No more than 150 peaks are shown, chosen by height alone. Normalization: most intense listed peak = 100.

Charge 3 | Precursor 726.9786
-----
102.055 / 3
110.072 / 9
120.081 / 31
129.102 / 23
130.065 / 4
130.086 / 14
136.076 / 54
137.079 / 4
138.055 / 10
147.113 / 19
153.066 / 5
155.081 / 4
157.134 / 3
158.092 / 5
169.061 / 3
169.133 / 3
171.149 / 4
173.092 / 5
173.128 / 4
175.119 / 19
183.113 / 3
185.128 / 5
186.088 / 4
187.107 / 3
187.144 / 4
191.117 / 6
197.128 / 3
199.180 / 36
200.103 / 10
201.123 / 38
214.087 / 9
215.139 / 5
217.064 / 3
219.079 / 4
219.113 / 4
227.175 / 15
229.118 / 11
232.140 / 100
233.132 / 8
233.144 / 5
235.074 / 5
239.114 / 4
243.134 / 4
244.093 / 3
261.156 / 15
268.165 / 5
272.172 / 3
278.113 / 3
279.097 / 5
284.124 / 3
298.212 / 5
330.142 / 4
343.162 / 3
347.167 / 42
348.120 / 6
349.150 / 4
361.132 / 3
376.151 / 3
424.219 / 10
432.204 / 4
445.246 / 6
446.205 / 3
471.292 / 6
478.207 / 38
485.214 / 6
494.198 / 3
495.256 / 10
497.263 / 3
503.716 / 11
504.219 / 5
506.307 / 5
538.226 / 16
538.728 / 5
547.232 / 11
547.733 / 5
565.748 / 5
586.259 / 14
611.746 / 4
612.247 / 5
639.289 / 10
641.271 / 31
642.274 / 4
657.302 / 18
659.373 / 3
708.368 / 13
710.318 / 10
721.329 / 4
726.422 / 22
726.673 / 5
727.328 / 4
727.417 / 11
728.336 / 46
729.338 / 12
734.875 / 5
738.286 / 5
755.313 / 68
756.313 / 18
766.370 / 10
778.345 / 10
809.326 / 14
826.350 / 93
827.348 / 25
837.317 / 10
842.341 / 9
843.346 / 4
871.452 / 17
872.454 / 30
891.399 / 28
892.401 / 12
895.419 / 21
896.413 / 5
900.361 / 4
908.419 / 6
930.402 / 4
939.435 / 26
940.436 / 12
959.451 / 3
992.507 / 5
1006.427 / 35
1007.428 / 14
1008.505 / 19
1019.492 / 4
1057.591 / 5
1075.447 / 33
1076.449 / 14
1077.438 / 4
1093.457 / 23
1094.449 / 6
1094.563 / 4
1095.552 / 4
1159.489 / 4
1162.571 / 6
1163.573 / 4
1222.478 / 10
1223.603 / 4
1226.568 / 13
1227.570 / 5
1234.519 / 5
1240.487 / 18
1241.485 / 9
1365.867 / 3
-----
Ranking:
- AFEHTAAYDSM(ox)IANYMN(deam)GR (prob. 99%)
Modifications: oxidation on M11 and deamidation on N17
Monoisotopic mass: 2177.9146 Da
Intensity explained: 58%
Order not shown by the fragments: A1-F2, E3-H4, A7-Y8
Peak assignments: 232.14 -> y2, 826.35 -> y7, 755.31 -> y6, 136.08 -> Y immonium, 347.17 -> y3, 478.21 -> y4, 1006.43 -> b9, 1075.45 -> b10-H2O, 641.27 -> y5, 120.08 -> F immonium, 891.40 -> b8, 939.44 -> y8, 827.35 -> y7 iso1, 1093.46 -> b10, 175.12 -> y1, 1240.49 -> b11, 657.30 -> b6, 756.31 -> y6 iso1, 538.23 -> b10-H2O^2, 1007.43 -> b9 iso1, 1076.45 -> b10-H2O iso1, 586.26 -> b5, 809.33 -> y7-NH3, 940.44 -> y8 iso1, 892.40 -> b8 iso1, 503.72 -> b9^2, 547.23 -> b10^2, 1222.48 -> b11-H2O, 639.29 -> b6-H2O, 1241.49 -> b11 iso1, 110.07 -> H immonium, 191.12 -> a2, 485.21 -> b4, 173.09 -> int TA, 235.07 -> int SM(ox), 738.29 -> y6-NH3, 233.14 -> y2 iso1, 279.10 -> int YD, 538.73 -> b10-H2O^2 iso1, 612.25 -> b11-H2O^2 iso1, 185.13 -> int IA, 504.22 -> b9^2 iso1, 547.73 -> b10^2 iso1, 158.09 -> y1-NH3, 330.14 -> b3-H2O, 137.08 -> Y immonium iso1, 611.75 -> b11-H2O^2, 219.11 -> b2, 239.11 -> int HT, 349.15 -> int ANY, 186.09 -> int AN, 155.08 -> int TA-H2O, 642.27 -> y5 iso1, 278.11 -> int NY, 446.21 -> b8^2, 102.06 -> E immonium, 217.06 -> int SM(ox)-H2O, 157.13 -> int IA-CO

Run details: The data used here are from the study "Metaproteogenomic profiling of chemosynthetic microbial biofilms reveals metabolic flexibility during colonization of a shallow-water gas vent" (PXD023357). Sample conditions: organism: microbial mat metagenome (Epsilon- and Gammaproteobacteria); material: filamentous microbial biofilm; setting: shallow-water marine gas vent, about 3 m depth; extract: total protein, Laemmli buffer and urea, in-gel trypsin digest; method: label-free nanoLC-MS/MS, C18, Q Exactive HF, data-dependent acquisition. The proteins underwent trypsin digestion.